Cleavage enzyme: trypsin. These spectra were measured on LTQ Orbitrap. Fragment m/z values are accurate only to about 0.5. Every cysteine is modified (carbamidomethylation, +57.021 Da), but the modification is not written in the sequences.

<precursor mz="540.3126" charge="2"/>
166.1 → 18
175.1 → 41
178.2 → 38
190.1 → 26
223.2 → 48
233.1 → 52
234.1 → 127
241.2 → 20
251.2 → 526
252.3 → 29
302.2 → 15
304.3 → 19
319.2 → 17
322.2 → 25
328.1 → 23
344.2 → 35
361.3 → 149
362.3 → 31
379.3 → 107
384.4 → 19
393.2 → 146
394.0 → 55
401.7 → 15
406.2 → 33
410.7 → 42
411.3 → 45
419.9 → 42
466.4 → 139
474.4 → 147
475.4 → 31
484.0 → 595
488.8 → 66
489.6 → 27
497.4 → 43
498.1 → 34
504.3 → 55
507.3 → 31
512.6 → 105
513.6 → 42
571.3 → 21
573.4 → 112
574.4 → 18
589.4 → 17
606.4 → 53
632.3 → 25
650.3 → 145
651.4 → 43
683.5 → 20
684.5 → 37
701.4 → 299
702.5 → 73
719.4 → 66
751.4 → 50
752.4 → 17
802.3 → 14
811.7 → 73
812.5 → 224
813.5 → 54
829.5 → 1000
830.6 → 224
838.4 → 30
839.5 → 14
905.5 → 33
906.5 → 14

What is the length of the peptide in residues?
Residue count: 8.

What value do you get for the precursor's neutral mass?
The expression (m/z − 1.00728) × 2 evaluates to 1078.611 Da.

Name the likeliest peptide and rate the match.
1. LHQQVLWR | high

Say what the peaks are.
m/z 175.1: y1
m/z 223.2: a2
m/z 233.1: b2-H2O
m/z 234.1: b2-NH3
m/z 251.2: b2
m/z 344.2: y2-NH3
m/z 361.3: y2 or b3-H2O
m/z 379.3: b3
m/z 474.4: y3
m/z 475.4: y3 iso1
m/z 484.0: y7 2+
m/z 507.3: b4
m/z 573.4: y4
m/z 574.4: y4 iso1
m/z 589.4: b5-NH3
m/z 606.4: b5
m/z 684.5: y5-NH3
m/z 701.4: y5
m/z 719.4: b6
m/z 812.5: y6-NH3
m/z 813.5: y6-NH3 iso1
m/z 829.5: y6
m/z 830.6: y6 iso1
m/z 905.5: b7
m/z 906.5: b7 iso1

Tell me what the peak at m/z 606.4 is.
The ion at m/z 606.4 is b5, corresponding to the first 5 residues (LHQQV), charge 1+.